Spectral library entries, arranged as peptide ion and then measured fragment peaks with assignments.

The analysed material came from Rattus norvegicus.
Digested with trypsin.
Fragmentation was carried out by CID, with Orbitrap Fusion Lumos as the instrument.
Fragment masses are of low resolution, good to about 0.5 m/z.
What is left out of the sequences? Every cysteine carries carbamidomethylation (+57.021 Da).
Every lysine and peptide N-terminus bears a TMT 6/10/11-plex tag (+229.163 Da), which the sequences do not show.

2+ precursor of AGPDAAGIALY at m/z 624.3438
	295.2/4% y2+
	366.2/5% y3+
	376.4/1%
	435.1/2%
	436.1/4%
	441.7/7%
	473.3/1%
	476.7/1%
	477.3/64%
	487.2/4%
	511.2/1%
	523.2/2%
	526.2/1%
	530.4/2%
	531.3/1%
	533.7/100%
	534.4/5%
	536.3/1%
	541.7/1%
	544.5/2%
	550.0/2%
	551.1/1%
	557.4/2%
	558.6/2%
	560.0/1%
	566.1/1%
	575.1/5%
	579.8/3%
	580.7/5%
	581.7/1%
	584.3/5%
	588.2/2%
	589.2/1%
	595.3/1%
	596.3/3%
	602.3/2%
	604.7/1%
	606.2/9%
	607.3/6%
	609.1/1%
	610.3/2%
	612.2/1%
	615.3/14% p-H2O++
	616.6/1%
	618.0/1%
	641.2/2%
	672.0/1%
	673.3/4%
	712.3/2% b6+
	769.5/3% b7+
	882.5/16% b8+
	953.5/17% b9+
	1066.7/2%
P(correct): 99%

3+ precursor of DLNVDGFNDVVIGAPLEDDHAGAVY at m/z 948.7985
	610.6/18%
	624.0/5%
	645.9/6%
	657.9/6% y13++
	660.0/45% b10++
	671.4/7% b4+
	709.6/100% b11++
	714.5/9% y14++
	757.1/8% b12-H2O++
	766.0/67% b12++
	787.1/6%
	794.5/79% b13++
	795.3/8%
	830.2/66% b14++
	843.2/6%
	855.7/12%
	879.2/7%
	888.7/59%
	901.7/9%
	904.0/8%
	910.3/8%
	914.3/12%
	916.1/8%
	917.4/8%
	925.0/6%
	925.8/9%
	927.5/6%
	931.0/22%
	932.1/11%
	933.2/6%
	935.1/14% b16++
	938.6/7%
	969.7/14%
	976.4/8% y9+
	977.2/6% y9+ iso1
	983.6/6%
	992.3/8%
	1001.5/6% y19++
	1005.3/8%
	1034.4/9%
	1037.2/9%
	1060.2/7%
	1075.1/8%
	1076.5/7% a8+
	1085.6/8%
	1133.5/18%
	1186.6/67% y11+
	1187.5/26% y11+ iso1
	1188.5/7%
	1218.3/8%
	1219.5/9% b9+
	1247.0/12%
	1257.6/11% y12+
	1282.6/27% b23++
	1283.2/51%
	1283.9/8%
	1314.6/30% y13+
	1315.6/14% y13+ iso1
	1318.7/9% b10+
	1319.6/8% b10+ iso1
	1332.4/15% b24++
	1417.7/13% b11+
	1427.8/11% y14+
	1428.7/6% y14+ iso1
P(correct): 99%

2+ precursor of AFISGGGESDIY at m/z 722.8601
	295.1/2%
	301.3/1%
	316.3/1%
	345.2/8%
	416.3/3%
	444.3/8%
	448.2/2% b2+
	458.2/2%
	473.4/1%
	474.8/8%
	497.2/1%
	502.2/1%
	518.2/2%
	557.5/5%
	559.1/1%
	561.3/9% b3+
	563.3/1%
	566.8/7%
	575.8/25%
	590.3/2%
	591.3/9%
	601.1/1%
	608.5/1%
	609.4/8%
	618.4/5%
	623.3/6%
	626.1/1%
	632.3/100%
	633.4/2%
	640.1/3%
	647.3/1%
	648.4/6% b4+
	656.5/8%
	657.6/1%
	666.1/1%
	667.2/1%
	673.2/2%
	683.4/1%
	691.2/1%
	694.4/2%
	695.5/1%
	703.2/4%
	704.3/2%
	705.4/4% b5+
	707.0/1%
	711.6/2%
	713.9/8% p-H2O++
	745.3/1%
	762.4/1%
	797.3/2%
	812.2/1%
	850.1/1%
	884.3/6% y9+
	895.9/1%
	912.0/1%
	935.6/1%
	948.4/4% b8+
	1000.7/1%
	1035.5/2% b9+
	1144.5/1%
	1150.6/30% b10+
	1151.6/3% b10+ iso1
	1263.7/2%
P(correct): 99%